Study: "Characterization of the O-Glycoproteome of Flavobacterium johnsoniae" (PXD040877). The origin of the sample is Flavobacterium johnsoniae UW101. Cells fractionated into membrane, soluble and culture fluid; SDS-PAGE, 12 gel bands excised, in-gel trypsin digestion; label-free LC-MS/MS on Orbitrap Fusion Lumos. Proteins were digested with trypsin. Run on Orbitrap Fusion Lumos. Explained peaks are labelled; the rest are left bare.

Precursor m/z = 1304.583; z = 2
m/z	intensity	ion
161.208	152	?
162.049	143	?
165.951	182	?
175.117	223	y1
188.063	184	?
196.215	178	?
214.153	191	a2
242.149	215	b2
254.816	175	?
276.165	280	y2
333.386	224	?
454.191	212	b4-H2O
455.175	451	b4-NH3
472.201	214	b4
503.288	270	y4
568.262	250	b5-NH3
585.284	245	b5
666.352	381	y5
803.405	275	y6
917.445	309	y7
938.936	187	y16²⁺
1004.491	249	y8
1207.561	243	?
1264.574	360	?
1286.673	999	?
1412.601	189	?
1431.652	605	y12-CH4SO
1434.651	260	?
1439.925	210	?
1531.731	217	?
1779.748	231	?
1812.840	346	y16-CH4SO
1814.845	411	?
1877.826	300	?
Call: QLDDIM[Oxidation]PANVNTEM[Oxidation]SNHYNITR (secure)
PTMs: oxidation on M6 and oxidation on M14
Calculated mass: 2607.1694 Da
Intensity explained: 51%
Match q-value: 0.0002
From protein: Alanine dehydrogenase (Fjoh_0022, A5FP13)
Protein positions: 206-227
Residues whose order the peaks leave open: Q1-L2, P7-M14, N19-I20